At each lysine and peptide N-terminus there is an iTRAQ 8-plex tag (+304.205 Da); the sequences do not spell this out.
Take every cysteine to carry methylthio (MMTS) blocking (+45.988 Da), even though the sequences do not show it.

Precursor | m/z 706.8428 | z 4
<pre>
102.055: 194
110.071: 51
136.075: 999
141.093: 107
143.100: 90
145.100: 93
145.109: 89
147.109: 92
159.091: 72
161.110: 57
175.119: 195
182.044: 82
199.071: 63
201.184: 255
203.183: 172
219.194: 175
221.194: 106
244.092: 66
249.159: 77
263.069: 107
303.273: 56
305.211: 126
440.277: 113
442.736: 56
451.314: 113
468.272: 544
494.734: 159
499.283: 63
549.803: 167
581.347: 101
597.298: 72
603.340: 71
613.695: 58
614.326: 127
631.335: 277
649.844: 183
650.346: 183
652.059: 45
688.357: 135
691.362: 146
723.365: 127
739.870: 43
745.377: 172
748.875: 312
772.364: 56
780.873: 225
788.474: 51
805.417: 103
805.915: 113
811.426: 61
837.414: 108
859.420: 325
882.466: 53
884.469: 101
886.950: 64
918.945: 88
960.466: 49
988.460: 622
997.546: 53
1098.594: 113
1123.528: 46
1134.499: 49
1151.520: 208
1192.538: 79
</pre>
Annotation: 175.119 [y1+ +R]; 884.469 [y4+ +CQK]; 442.736 [y4++]; 997.546 [y5+ +L]; 499.283 [y5++]; 1098.594 [y6+ +T]; 549.803 [y6++]; 614.326 [y7++ +E]; 649.844 [y8++ +A]; 723.365 [y9++ +M[+15.9949]]; 780.873 [y10++ +D]; 837.414 [y11++ +I]; 918.945 [y12++ +Y]; 468.272 [b1+ +Y]; 631.335 [b2+ +Y]; 688.357 [b3+ +G]; 745.377 [b4+ +G]; 859.420 [b5+ +N]; 988.460 [b6+ +E]; 1151.520 [b7+ +Y]; 691.362 [y9-CH4SO++]; 748.875 [y10-CH4SO++]; 772.364 [y10-NH3++]; 805.417 [y11-CH4SO++]; 886.950 [y12-CH4SO++]; 1134.499 [b7-NH3+]; 440.277 [a1+]; 603.340 [a2+]; 960.466 [a6+]; 1123.528 [a7+]; 244.092 [int NE]; 263.069 [int DM[+15.9949]]; 102.055 [imm E]; 136.075 [imm Y]; 305.211 [tag ion]; 650.346 [y8++ isotope]; 805.915 [y11-CH4SO++ isotope]
ID: YYGGNEYIDM[+15.9949]AETLCQKR (prob. 0.99)
PTMs: oxidation on M10
Elemental formula: C108[13C]14H190N30[15N]2O38S3
Precursor error: -2.5 ppm
Intensity explained: 73%
Bond coverage: 15 of 17
Observed mass: 2823.342 Da

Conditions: The sample material stems from Triticum aestivum. Recorded for this sample: strain: near-isogenic line pair qDSI.4B.1-8; material: flag leaf; time: 7 days after anthesis; fraction: 8. Peptides were produced with trypsin as the protease. MS/MS acquired on Q Exactive HF.